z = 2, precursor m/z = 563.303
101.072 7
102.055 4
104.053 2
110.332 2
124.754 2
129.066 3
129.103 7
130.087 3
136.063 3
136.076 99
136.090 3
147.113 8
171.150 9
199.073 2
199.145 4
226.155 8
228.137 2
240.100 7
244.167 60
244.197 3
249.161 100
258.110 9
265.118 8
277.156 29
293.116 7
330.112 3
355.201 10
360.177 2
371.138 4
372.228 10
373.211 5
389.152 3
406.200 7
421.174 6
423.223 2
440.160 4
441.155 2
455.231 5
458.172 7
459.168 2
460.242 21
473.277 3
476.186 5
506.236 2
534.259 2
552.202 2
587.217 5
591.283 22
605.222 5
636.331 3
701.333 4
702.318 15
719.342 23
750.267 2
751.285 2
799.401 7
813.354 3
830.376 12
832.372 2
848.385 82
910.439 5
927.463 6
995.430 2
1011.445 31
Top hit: VVQYYTPQK (fair, 70%); alternatively VVQYYTQPK (speculative, 25%)
Neutral mass: 1124.591 Da
Peaks accounted for under the best match:
101.072 7 imm. Q
102.055 4 unknown
104.053 2 unknown
110.332 2 unknown
124.754 2 unknown
129.066 3 unknown
129.103 7 y1-H2O
130.087 3 y1-NH3
136.063 3 unknown
136.076 99 imm. Y
136.090 3 unknown
147.113 8 y1
171.150 9 a2
199.073 2 unknown
199.145 4 b2
226.155 8 unknown
228.137 2 y4-H2O^2+
240.100 7 unknown
244.167 60 unknown
244.197 3 unknown
249.161 100 unknown
258.110 9 unknown
265.118 8 unknown
277.156 29 unknown
293.116 7 unknown
330.112 3 unknown
355.201 10 y3-NH3
360.177 2 unknown
371.138 4 unknown
372.228 10 y3
373.211 5 unknown
389.152 3 unknown
406.200 7 unknown
421.174 6 unknown
423.223 2 unknown
440.160 4 unknown
441.155 2 unknown
455.231 5 y7-H2O^2+
458.172 7 unknown
459.168 2 unknown
460.242 21 unknown
473.277 3 y4
476.186 5 unknown
506.236 2 unknown
534.259 2 unknown
552.202 2 unknown
587.217 5 unknown
591.283 22 unknown
605.222 5 unknown
636.331 3 y5
701.333 4 unknown
702.318 15 unknown
719.342 23 unknown
750.267 2 unknown
751.285 2 unknown
799.401 7 y6
813.354 3 unknown
830.376 12 unknown
832.372 2 unknown
848.385 82 unknown
910.439 5 y7-NH3
927.463 6 y7
995.430 2 unknown
1011.445 31 unknown
Apparently also in the isolation window: LYEQMSEPK/2 at m/z 562.77, with 244.167: y2, 277.156: b2, 373.211: y3, 406.200: b3, 460.242: y4, 534.259: b4, 591.283: y5, 719.342: y6, 848.385: y7, 1011.445: y8

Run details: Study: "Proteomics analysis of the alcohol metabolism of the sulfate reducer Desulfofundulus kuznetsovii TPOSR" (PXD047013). Biological source: Desulfofundulus sp. TPOSR. Sample details: strain: TPOSR (DSM 110707); genome: GCF_011393055.1; material: cells; treatment: lactate (20 mM) as electron donor; time: mid-exponential phase. Enzyme used for proteolysis: trypsin. Precursors were fragmented using HCD; instrument: Orbitrap Exploris 480.